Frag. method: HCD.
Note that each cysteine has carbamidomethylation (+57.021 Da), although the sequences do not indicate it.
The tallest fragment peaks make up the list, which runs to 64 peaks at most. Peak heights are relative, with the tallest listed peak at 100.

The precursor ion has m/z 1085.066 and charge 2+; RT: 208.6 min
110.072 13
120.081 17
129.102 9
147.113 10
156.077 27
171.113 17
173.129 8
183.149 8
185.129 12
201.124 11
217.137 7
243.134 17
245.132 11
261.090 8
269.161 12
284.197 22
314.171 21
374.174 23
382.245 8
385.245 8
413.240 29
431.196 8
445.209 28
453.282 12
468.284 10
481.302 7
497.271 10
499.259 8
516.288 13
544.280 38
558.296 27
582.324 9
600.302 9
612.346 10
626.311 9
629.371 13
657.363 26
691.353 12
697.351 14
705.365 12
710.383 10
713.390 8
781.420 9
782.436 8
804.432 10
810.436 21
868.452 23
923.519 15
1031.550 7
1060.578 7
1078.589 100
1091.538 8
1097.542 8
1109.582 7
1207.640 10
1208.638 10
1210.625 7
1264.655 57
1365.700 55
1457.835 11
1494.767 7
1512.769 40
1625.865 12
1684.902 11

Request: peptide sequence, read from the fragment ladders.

The neutral mass is 2168.117 Da for the 2+ precursor at m/z 1085.066.

y series | from C-terminus | start H2O + H+ (19.018):
y1 156.077: +137.059 = H
y2 269.161: +113.084 = L/I
y3 382.245: +113.084 = L/I
y4 453.282: +71.037 = A
y5 582.324: +129.042 = E
y6 710.383: +128.059 = Q
y7 781.420: +71.037 = A
y8 868.452: +87.032 = S
y10 1078.589: +210.137 = tentatively L/I + P, order unknown
y11 1207.640: +129.051 = E
y12 1264.655: +57.015 = G
y13 1365.700: +101.045 = T
y14 1512.769: +147.069 = F
y15 1625.865: +113.096 = L/I
The whole peptide (MH+) lies 543.26 above the last y ion, matching an unread stretch

Start at 1.007 (a proton) and follow the b series from the N-terminus:
b2 171.113: +170.106 = tentatively A + V, or G + L/I, order unknown
b3 284.197: +113.084 = L/I
b4 413.240: +129.043 = E
b5 544.280: +131.040 = M
b6 657.363: +113.083 = L/I
b7 804.432: +147.069 = F
b 1091.538: +287.106 = an unread stretch

These singly charged ions give only part of the sequence: [170.106]LEMLFTGE[210.137]SAQEALLH. L is written for L/I.

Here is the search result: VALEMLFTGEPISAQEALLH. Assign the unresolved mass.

170.106 Da is VA, whose residues add up to 170.106.
210.137 Da is PI, whose residues add up to 210.137.
Peptide mass: 2168.119 Da (calculated).

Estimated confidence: 0.99
Assigned peaks: 110.072 [Imm-H]; 120.081 [Imm-F]; 156.077 [y1]; 171.113 [b2]; 173.129 [int. IS-CO]; 185.129 [int. AL]; 201.124 [int. IS]; 217.137 [int. ML-CO]; 243.134 [int. LE]; 245.132 [int. ML]; 261.090 [int. EM]; 269.161 [y2]; 284.197 [b3]; 314.171 [int. ALE]; 374.174 [int. LEM]; 382.245 [y3]; 385.245 [a4]; 413.240 [b4]; 445.209 [int. ALEM]; 453.282 [y4]; 497.271 [int. PISAQ]; 516.288 [a5]; 544.280 [b5]; 582.324 [y5]; 626.311 [int. PISAQE]; 629.371 [a6]; 657.363 [b6]; 710.383 [y6]; 781.420 [y7]; 804.432 [b7]; 868.452 [y8]; 1060.578 [y10-H2O]; 1078.589 [y10]; 1091.538 [b10]; 1207.640 [y11]; 1208.638 [y11 iso1]; 1264.655 [y12]; 1365.700 [y13]; 1494.767 [y14-H2O]; 1512.769 [y14]; 1625.865 [y15]